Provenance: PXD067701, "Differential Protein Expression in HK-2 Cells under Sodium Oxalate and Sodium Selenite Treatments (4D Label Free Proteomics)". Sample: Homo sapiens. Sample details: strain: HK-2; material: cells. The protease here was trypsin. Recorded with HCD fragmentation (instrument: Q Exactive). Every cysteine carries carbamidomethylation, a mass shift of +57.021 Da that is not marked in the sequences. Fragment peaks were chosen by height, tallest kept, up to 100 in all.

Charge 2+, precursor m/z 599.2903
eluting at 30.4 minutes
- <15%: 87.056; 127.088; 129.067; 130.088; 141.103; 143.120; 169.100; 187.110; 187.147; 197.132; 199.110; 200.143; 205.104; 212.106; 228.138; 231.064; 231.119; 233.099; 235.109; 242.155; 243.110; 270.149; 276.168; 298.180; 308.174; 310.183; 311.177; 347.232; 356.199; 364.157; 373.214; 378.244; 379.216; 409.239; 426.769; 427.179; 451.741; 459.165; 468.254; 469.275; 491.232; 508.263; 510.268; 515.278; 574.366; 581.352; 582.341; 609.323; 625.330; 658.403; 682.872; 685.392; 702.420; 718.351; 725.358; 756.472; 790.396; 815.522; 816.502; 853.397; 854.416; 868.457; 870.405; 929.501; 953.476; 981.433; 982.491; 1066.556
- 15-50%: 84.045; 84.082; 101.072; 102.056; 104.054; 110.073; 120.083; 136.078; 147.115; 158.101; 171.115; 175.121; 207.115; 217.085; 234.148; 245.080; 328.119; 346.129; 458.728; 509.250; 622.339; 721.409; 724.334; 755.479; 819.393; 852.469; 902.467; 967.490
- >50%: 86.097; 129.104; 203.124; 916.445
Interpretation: DETMVIGNYR (0.90)
Mods: none
Monoisotopic mass: 1196.5496 Da
Precursor mass error: +13.7 ppm
Explained intensity: 27%
Bond coverage: 6 of 9
Measured neutral mass: 1196.566 Da
Cleavage: one end was not made by the enzyme
Residues whose order the peaks leave open: D1-E2, G7-Y9
Ion assignments: [(175.12, "y1"), (509.25, "y4"), (622.34, "y5"), (721.41, "y6"), (245.08, "b2"), (346.13, "b3"), (328.12, "b3-H2O"), (459.17, "b4-H2O"), (217.09, "a2"), (84.05, "imm E-H2O"), (86.10, "imm L/I"), (87.06, "imm N"), (102.06, "imm E"), (104.05, "imm M"), (136.08, "imm Y")]